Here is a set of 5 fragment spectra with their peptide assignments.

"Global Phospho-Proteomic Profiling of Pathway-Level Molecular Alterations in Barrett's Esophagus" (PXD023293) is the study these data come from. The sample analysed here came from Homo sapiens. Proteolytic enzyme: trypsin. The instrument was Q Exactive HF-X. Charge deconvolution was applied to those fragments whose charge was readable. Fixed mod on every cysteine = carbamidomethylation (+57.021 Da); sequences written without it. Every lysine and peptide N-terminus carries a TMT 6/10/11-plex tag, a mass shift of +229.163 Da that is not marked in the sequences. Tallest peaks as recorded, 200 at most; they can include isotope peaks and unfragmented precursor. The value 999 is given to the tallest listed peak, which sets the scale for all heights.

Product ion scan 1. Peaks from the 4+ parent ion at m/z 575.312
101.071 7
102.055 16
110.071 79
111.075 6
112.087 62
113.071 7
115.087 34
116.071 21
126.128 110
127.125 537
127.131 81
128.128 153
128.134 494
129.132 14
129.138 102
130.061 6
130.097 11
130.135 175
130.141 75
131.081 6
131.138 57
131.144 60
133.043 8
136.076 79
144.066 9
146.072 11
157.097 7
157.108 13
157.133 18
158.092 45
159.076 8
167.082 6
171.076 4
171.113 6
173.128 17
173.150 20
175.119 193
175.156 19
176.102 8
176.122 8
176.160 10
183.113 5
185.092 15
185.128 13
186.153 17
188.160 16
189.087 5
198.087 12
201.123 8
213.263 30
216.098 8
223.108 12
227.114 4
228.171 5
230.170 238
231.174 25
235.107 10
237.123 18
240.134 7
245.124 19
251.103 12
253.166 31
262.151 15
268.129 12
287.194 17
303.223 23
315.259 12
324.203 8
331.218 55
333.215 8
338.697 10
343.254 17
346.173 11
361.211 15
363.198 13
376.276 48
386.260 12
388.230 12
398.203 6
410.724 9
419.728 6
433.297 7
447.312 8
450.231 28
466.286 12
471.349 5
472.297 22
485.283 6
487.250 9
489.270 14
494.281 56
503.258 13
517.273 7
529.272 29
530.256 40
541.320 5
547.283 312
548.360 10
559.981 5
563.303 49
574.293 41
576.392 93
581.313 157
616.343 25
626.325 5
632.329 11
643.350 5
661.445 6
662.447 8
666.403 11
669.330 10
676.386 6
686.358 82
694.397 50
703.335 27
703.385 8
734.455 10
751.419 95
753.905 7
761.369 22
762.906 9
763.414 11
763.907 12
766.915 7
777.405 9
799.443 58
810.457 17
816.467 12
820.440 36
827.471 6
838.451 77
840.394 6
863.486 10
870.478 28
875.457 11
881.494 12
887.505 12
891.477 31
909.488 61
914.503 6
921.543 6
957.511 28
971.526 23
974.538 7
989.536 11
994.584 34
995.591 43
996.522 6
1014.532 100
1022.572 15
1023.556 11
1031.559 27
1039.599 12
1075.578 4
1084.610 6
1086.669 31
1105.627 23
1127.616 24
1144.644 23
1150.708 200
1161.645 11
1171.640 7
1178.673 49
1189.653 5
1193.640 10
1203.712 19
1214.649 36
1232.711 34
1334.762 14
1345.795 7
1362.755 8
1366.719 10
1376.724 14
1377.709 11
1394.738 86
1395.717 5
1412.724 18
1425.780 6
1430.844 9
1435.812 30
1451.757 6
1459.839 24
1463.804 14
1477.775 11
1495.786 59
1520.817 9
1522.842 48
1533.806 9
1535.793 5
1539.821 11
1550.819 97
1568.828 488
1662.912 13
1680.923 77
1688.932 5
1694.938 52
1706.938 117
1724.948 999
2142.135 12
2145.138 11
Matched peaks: 102.06 [imm. E], 110.07 [imm. H], 111.08 [imm. H iso1], 112.09 [imm. R-17], 126.13 [reporter ion], 127.13 [reporter ion], 127.13 [reporter ion], 128.13 [reporter ion], 128.13 [reporter ion], 129.13 [reporter ion], 129.14 [reporter ion], 130.14 [reporter ion], 130.14 [reporter ion], 131.14 [reporter ion], 131.14 [reporter ion], 133.04 [imm. C(cam)], 157.11 [y1-18], 158.09 [y1-17], 175.12 [y1], 176.12 [y1 iso1], 230.17 [intact tag], 231.17 [intact tag iso1], 315.26 [a1], 343.25 [b1], 388.23 [y3], 472.30 [b2], 517.27 [y4], 632.33 [b3], 703.34 [y6], 761.37 [b4], 840.39 [y7], 891.48 [b11(2+)], 1706.94 [b10-18], 1724.95 [b10]
Likeliest peptide: IECEIKINHEGEVNR (near certain, 99%)
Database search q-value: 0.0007 | Observed mass: 2297.219 Da

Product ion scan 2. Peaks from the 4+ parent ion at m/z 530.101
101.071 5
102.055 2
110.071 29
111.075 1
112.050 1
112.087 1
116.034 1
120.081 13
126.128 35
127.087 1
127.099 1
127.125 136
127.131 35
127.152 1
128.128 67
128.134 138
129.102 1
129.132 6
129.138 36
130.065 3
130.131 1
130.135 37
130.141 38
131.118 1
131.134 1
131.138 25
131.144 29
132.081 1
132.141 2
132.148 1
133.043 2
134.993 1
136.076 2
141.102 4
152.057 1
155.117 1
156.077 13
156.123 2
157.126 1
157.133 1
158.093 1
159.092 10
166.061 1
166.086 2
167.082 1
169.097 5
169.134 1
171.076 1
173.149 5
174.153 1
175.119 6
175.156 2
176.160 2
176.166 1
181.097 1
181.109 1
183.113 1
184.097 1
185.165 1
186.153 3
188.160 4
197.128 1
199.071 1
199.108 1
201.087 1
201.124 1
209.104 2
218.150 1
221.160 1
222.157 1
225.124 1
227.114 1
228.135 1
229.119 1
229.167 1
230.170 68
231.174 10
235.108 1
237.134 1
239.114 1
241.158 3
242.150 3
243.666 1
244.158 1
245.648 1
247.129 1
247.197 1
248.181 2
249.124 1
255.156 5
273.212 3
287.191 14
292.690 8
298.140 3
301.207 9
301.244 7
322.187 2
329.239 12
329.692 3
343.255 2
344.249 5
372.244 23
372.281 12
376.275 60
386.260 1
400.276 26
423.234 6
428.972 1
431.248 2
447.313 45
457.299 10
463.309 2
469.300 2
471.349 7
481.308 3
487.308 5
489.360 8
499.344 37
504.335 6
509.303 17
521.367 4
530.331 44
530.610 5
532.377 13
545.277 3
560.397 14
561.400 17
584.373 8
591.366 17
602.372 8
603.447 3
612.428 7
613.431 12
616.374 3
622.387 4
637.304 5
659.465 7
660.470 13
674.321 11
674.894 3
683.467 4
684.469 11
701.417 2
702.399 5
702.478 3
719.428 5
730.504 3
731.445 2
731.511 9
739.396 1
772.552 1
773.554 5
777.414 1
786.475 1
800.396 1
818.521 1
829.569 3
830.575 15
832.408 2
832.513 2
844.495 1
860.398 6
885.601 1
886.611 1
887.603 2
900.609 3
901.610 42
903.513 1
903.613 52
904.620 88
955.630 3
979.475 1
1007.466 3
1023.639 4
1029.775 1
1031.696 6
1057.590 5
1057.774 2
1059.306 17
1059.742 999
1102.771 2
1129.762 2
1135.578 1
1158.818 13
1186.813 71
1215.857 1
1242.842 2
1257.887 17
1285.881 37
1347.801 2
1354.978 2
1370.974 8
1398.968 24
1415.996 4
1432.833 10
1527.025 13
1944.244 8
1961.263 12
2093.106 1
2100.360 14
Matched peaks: 101.07 [imm. Q], 102.06 [imm. E], 126.13 [reporter ion], 127.13 [reporter ion], 127.13 [reporter ion], 128.13 [reporter ion], 128.13 [reporter ion], 129.13 [reporter ion], 129.14 [reporter ion], 130.13 [reporter ion], 130.14 [reporter ion], 130.14 [reporter ion], 131.13 [reporter ion], 131.14 [reporter ion], 131.14 [reporter ion], 132.14 [reporter ion iso1], 132.15 [reporter ion iso1], 230.17 [intact tag], 231.17 [intact tag iso1], 244.16 [y2-17(2+)], 376.28 [y1], 487.31 [y2-17], 504.34 [y2], 591.37 [y3], 701.42 [y4-18], 702.40 [y4-17], 719.43 [y4], 832.51 [y5], 1029.78 [a3], 1057.77 [b3], 1158.82 [a4], 1186.81 [b4], 1257.89 [a5], 1285.88 [b5], 1370.97 [a6], 1398.97 [b6], 1527.03 [b7]
Likeliest peptide: KKLEVLQSQK (very likely, 90%)
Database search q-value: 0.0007 | Observed mass: 2116.375 Da

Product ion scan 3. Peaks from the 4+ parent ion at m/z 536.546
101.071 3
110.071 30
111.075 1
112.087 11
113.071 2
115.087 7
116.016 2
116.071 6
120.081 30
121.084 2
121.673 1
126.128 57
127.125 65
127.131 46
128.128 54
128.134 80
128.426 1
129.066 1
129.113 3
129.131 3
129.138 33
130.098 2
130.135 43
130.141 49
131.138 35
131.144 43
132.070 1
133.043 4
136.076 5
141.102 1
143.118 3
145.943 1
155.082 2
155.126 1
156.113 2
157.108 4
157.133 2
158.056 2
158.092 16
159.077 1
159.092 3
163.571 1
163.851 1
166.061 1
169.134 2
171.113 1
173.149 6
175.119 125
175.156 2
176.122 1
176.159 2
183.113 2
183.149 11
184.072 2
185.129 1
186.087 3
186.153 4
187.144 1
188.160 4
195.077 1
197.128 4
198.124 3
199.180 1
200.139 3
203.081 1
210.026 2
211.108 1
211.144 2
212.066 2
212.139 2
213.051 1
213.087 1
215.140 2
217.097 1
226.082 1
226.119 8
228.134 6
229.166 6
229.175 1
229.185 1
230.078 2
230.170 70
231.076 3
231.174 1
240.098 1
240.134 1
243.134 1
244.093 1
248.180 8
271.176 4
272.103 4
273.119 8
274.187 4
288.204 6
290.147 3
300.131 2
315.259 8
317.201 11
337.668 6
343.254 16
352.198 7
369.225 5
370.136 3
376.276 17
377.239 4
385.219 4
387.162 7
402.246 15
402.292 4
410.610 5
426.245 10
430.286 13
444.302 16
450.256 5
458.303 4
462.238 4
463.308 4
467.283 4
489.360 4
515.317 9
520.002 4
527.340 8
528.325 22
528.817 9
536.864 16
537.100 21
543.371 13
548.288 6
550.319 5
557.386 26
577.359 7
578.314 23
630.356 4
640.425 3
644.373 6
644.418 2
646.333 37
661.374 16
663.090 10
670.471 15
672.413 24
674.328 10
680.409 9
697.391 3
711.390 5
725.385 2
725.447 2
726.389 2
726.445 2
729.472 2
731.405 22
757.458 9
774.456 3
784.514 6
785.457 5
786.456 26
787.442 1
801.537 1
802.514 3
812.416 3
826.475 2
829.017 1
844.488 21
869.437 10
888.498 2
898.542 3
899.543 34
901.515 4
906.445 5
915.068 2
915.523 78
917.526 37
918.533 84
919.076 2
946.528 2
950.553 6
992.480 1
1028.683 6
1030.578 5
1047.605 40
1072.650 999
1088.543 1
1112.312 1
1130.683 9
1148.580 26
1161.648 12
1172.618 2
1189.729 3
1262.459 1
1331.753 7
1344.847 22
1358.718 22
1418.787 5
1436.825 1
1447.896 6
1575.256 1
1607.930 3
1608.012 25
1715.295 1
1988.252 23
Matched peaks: 101.07 [imm. Q], 112.09 [imm. R-17], 120.08 [imm. F], 121.08 [imm. F iso1], 126.13 [reporter ion], 127.13 [reporter ion], 127.13 [reporter ion], 128.13 [reporter ion], 128.13 [reporter ion], 129.11 [imm. R], 129.13 [reporter ion], 129.14 [reporter ion], 130.14 [reporter ion], 130.14 [reporter ion], 131.14 [reporter ion], 131.14 [reporter ion], 136.08 [imm. Y], 157.11 [y1-18], 158.09 [y1-17], 175.12 [y1], 176.12 [y1 iso1], 230.17 [intact tag], 231.17 [intact tag iso1], 352.20 [y3-17], 369.23 [y3], 450.26 [b2], 550.32 [a3], 578.31 [b3], 680.41 [y6], 697.39 [a4], 725.39 [b4], 812.42 [b5], 869.44 [b6], 950.55 [y9], 1030.58 [y10-17], 1047.61 [y10], 1161.65 [y11], 1331.75 [y13], 1418.79 [y14]
Likeliest peptide: YGQFSGLNPGGRPITPPR (very likely, 90%)
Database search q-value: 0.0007 | Observed mass: 2142.155 Da

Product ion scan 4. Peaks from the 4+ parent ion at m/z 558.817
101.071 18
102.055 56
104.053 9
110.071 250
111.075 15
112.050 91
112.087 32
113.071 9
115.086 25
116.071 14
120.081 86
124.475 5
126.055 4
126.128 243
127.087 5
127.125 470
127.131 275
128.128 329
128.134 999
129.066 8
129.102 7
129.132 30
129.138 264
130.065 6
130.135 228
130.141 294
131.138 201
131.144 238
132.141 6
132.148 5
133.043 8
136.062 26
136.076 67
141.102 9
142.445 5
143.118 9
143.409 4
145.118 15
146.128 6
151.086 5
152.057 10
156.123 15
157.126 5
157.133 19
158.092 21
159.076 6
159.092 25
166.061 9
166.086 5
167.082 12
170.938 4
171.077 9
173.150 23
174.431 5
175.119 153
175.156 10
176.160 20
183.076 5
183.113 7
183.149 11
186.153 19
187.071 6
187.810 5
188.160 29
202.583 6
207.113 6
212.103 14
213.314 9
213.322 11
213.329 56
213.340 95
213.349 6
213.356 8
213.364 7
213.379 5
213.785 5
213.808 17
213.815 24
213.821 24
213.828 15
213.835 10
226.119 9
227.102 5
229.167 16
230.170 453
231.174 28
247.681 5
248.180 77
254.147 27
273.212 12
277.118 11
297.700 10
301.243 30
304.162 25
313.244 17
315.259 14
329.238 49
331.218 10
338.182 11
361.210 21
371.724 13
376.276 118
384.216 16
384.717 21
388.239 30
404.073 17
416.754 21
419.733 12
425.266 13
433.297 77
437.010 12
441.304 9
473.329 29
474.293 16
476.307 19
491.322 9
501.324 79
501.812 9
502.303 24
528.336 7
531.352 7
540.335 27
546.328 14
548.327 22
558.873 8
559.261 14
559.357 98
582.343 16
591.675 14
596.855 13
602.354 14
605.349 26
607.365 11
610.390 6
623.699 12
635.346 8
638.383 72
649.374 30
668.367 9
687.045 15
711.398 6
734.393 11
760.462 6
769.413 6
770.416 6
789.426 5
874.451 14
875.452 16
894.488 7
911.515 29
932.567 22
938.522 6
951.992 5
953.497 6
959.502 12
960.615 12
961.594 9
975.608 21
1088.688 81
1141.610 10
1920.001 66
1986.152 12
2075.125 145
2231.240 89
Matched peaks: 102.06 [imm. E], 112.09 [imm. R-17], 120.08 [imm. F], 126.13 [reporter ion], 127.13 [reporter ion], 127.13 [reporter ion], 128.13 [reporter ion], 128.13 [reporter ion], 129.13 [reporter ion], 129.14 [reporter ion], 130.14 [reporter ion], 130.14 [reporter ion], 131.14 [reporter ion], 131.14 [reporter ion], 132.14 [reporter ion iso1], 132.15 [reporter ion iso1], 136.08 [imm. Y], 158.09 [y1-17], 175.12 [y1], 230.17 [intact tag], 231.17 [intact tag iso1], 301.24 [a1], 329.24 [b1], 338.18 [y2], 476.31 [b2], 546.33 [b5(2+)], 596.86 [b6(2+)], 605.35 [b3], 635.35 [y11(3+)], 734.39 [b4], 769.41 [b9(2+)], 894.49 [y5-17], 911.52 [y5], 1141.61 [y7]
Likeliest peptide: VFEEKTESEKYR (near certain, 99%)
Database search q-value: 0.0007 | Observed mass: 2231.239 Da

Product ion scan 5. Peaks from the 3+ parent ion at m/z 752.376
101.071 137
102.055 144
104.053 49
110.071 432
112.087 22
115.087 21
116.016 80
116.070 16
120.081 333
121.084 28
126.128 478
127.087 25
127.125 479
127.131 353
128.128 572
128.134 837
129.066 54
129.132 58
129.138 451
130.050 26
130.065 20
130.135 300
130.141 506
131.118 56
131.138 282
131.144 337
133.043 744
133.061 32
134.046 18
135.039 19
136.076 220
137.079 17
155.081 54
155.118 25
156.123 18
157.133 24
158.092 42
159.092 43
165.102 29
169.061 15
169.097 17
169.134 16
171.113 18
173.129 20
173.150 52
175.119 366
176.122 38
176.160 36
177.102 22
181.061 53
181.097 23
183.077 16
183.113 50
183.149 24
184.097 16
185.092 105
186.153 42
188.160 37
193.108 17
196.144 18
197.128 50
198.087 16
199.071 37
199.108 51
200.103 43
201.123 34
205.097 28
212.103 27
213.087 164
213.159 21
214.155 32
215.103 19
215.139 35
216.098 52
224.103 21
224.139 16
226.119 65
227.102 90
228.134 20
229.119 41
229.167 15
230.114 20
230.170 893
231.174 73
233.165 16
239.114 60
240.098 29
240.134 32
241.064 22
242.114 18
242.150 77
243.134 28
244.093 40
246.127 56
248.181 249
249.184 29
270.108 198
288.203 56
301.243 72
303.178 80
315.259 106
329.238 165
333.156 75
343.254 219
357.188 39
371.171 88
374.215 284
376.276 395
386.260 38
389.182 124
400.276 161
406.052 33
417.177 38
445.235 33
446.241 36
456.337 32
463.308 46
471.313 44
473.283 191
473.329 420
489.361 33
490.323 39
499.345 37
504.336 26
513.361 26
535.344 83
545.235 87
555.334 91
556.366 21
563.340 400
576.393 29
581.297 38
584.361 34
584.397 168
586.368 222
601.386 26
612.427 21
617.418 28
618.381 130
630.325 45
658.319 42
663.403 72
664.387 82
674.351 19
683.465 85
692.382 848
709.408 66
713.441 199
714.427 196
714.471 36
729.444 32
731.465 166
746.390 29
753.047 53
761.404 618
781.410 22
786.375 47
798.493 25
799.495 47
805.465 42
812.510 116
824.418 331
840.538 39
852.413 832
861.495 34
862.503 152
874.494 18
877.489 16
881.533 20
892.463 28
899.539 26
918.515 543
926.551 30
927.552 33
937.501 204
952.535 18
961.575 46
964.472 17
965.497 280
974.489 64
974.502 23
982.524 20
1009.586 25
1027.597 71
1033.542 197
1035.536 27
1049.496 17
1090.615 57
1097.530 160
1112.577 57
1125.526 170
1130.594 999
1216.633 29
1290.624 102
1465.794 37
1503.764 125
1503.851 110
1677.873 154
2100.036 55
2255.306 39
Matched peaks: 101.07 [imm. Q], 102.06 [imm. E], 112.09 [imm. R-17], 120.08 [imm. F], 121.08 [imm. F iso1], 126.13 [reporter ion], 127.13 [reporter ion], 127.13 [reporter ion], 128.13 [reporter ion], 128.13 [reporter ion], 129.13 [reporter ion], 129.14 [reporter ion], 130.14 [reporter ion], 130.14 [reporter ion], 131.14 [reporter ion], 131.14 [reporter ion], 133.04 [imm. C(cam)], 134.05 [imm. C(cam) iso1], 136.08 [imm. Y], 137.08 [imm. Y iso1], 158.09 [y1-17], 171.11 [VA internal], 175.12 [y1], 176.12 [y1 iso1], 177.10 [GF-28 internal], 185.09 [PD-28 internal], 200.10 [AQ internal], 205.10 [GF internal], 213.09 [PD internal], 213.16 [LV internal], 214.16 [QL-28 internal], 230.17 [intact tag], 231.17 [intact tag iso1], 242.15 [QL internal], 270.11 [PDG internal], 303.18 [y2], 315.26 [a1], 333.16 [GFQ internal], 343.25 [b1], 357.19 [y3-17], 374.22 [y3], 400.28 [b2], 417.18 [PDGF internal], 446.24 [GFQL internal], 473.28 [y4], 535.34 [a3], 545.24 [PDGFQ internal], 563.34 [b3], 586.37 [y5], 658.32 [PDGFQL internal], 664.39 [a4], 692.38 [b4], 714.43 [y6], 824.42 [a5], 852.41 [b5], 861.50 [y7], 918.52 [y8], 937.50 [a6], 965.50 [b6], 1033.54 [y9], 1097.53 [a7], 1112.58 [y10-18], 1125.53 [b7], 1130.59 [y10], 1290.62 [y11]
Likeliest peptide: IGYECLCPDGFQLVAQR (near certain, 99%)
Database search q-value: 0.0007 | Observed mass: 2254.106 Da